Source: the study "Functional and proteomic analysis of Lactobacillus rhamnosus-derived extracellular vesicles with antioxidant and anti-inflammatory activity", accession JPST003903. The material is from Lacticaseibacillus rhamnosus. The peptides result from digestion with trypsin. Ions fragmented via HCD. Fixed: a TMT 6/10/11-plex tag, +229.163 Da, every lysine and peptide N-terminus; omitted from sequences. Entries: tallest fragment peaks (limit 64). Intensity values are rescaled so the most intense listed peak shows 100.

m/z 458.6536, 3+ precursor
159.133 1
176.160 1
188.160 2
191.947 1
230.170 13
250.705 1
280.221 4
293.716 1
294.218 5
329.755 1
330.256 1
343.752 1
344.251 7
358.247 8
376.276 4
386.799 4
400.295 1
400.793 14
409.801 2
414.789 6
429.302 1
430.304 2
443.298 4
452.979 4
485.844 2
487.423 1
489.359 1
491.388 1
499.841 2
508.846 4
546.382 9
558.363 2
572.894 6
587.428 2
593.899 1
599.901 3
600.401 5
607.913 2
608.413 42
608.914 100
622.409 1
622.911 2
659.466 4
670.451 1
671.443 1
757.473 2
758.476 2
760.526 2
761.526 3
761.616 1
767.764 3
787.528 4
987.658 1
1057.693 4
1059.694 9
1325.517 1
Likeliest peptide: KAVAVAK, probability 0.85
Formula: C55[13C]12H119N12[15N]3O14; Cleavages seen: 3 of 6; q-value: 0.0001; Taxon: Lacticaseibacillus rhamnosus; Neutral mass: 1372.939 Da; Stretches of unproven order: A2-A4, V5-A6
Peaks accounted for: {"376.276": "y1", "546.382": "y3", "787.528": "y6", "587.428": "b1", "294.218": "b1(2+)", "414.789": "b4(2+)", "499.841": "b6(2+)", "429.302": "y2-18", "452.979": "precursor-17(3+)", "230.170": "intact tag"}